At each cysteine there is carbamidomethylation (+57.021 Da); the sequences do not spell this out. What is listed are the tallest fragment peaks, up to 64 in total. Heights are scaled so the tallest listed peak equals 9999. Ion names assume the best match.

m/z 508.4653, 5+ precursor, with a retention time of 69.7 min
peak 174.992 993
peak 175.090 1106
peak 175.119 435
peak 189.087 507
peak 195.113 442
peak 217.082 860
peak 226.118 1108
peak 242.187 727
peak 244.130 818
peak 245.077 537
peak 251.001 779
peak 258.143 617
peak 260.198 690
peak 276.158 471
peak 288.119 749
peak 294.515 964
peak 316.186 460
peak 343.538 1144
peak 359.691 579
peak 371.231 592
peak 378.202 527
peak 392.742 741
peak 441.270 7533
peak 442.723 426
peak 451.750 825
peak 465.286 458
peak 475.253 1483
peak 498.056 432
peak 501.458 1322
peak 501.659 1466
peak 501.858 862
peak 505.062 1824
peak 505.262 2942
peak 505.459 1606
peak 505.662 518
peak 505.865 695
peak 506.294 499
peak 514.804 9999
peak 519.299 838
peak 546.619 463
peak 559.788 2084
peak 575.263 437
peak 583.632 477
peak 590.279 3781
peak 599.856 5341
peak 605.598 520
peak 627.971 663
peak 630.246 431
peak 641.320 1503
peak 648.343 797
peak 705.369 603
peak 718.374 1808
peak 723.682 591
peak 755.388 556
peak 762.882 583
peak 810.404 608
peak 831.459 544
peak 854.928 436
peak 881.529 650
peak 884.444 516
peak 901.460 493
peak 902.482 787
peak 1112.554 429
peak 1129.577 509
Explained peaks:
y(2)+ +EK	276.158
y(4)+ +AQ	475.253
y(5)+ +D	590.279
y(6)+ +K	718.374
y(6)++	359.691
y(7)+ +L	831.459
y(8)++ +A	451.750
y(10)++ +SE	559.788
y(11)++ +Y	641.320
y(12)++ +K	705.369
y(13)++ +D	762.882
y(14)+++ +L	546.619
y(16)+++ +DE	627.971
y(19)+++ +GTE	723.682
b(2)+ +KL	242.187
b(7)+++	258.143
b(8)+ +E	901.460
b(10)+ +LD	1129.577
b(7)-NH3+	755.388
b(7)-NH3++	378.202
b(8)-NH3+	884.444
b(8)-NH3++	442.723
b(10)-NH3+	1112.554
b(14)-NH3++	810.404
precursor-NH3^5	505.062
int. GTE	288.119
precursor-NH3^5 isotope	505.262
precursor-NH3^5 2nd isotope	505.459
precursor-NH3^5 3rd isotope	505.662
Match: KLKGTEDELDKYSEALKDAQEK
Posterior probability: 99%
Calculated monoisotopic mass: 2537.2861 Da
Intensity explained: 39%
Cleavages seen: 15 of 21
Residues the ladder does not order: K1-L2, G4-E6, S13-E14, A19-Q20, E21-K22

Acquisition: Source species: Homo sapiens. Sample details: material: saphenous vein tissue; clinical group: varicose vein; extract: 4 M guanidine hydrochloride extract. enzyme=trypsin. The spectra were recorded with HCD fragmentation.